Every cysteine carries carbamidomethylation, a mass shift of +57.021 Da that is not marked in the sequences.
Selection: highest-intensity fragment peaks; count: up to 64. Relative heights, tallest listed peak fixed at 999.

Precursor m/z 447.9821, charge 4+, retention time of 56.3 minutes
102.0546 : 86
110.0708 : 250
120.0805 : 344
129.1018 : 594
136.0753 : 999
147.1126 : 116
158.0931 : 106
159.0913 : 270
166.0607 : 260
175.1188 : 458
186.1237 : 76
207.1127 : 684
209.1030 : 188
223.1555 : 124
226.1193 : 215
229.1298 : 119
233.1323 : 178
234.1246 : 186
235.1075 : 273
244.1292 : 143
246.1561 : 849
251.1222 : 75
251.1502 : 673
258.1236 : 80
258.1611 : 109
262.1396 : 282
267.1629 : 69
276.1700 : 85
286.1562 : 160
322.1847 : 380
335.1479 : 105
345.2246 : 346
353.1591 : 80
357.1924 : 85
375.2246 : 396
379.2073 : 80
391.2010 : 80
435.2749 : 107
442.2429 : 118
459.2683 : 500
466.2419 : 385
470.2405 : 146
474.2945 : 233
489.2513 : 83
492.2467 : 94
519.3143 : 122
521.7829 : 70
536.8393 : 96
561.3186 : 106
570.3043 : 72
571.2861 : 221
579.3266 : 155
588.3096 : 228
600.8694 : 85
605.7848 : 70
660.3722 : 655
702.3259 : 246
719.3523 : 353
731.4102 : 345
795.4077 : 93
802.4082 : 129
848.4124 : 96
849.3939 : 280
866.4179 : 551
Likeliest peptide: IHAGSLTDKFMENVAR, 99%
Monoisotopic mass: 1787.8989 Da
Bonds covered: 13 of 15
Species: Toxoplasma gondii
Assigned peaks: y1 (175.12); y2 (246.16); y3 (345.22); y4 (459.27); y5 (588.31); y6 (719.35); y7 (866.42); b2 (251.15); b3 (322.18); b4 (379.21); b5 (466.24); b6 (579.33); b8 (795.41); y1-NH3 (158.09); y2-NH3 (229.13); y4-NH3 (442.24); y5-H2O (570.30); y5-NH3 (571.29); y6-NH3 (702.33); y7-H2O (848.41); y7-NH3 (849.39); y8-NH3++ (489.25); b6-H2O (561.32); a2 (223.16); int. HA (209.10); int. DK (244.13); int. KF (276.17); int. HAGS (353.16); int. DKF (391.20); int. TDKF (492.25); imm E (102.05); imm H (110.07); imm F (120.08)

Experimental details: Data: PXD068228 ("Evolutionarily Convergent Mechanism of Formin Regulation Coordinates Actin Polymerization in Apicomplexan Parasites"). The sample material stems from Toxoplasma gondii ME49. Cleavage enzyme: trypsin. Spectra were acquired on Orbitrap Eclipse.